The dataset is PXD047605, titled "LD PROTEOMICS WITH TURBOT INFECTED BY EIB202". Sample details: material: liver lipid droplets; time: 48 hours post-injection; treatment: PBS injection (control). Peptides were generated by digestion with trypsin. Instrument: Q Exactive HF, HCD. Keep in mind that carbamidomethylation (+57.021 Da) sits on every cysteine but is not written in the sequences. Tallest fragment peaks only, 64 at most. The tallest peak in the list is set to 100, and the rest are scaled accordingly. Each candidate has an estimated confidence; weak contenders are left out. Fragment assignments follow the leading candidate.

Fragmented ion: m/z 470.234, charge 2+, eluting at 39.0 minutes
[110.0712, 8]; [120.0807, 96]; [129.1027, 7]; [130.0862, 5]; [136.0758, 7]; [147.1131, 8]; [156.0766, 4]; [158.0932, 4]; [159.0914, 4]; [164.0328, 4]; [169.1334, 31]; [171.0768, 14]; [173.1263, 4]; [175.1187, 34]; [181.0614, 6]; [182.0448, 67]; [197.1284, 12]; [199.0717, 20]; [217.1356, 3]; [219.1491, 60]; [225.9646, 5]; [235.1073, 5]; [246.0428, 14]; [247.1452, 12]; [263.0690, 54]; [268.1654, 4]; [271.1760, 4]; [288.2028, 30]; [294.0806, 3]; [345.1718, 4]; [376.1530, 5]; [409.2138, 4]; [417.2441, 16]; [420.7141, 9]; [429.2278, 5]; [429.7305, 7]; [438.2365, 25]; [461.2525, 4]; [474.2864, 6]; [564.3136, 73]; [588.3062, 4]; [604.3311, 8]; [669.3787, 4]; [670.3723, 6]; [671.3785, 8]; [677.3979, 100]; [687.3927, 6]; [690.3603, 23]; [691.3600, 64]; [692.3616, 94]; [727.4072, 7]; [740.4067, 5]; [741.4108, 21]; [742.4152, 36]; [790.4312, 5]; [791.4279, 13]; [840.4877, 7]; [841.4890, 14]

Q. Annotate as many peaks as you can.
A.
  175.1187 y(1)
  288.2028 y(2)
  417.2441 y(3)
  564.3136 y(4)
  677.3979 y(5)
  263.0690 b(2)
  376.1530 b(3)
  158.0932 y(1)-NH3
  271.1760 y(2)-NH3
  199.0717 b(2)-CH4SO
  438.2365 parent-CH4SO²⁺
  120.0807 imm F

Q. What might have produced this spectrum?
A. DM[Oxidation]LFEIR (98%)

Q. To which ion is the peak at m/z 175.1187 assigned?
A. For m/z 175.1187, the assignment is y(1): the last residue (R), charge 1+.

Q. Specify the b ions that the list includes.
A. b2 and b3.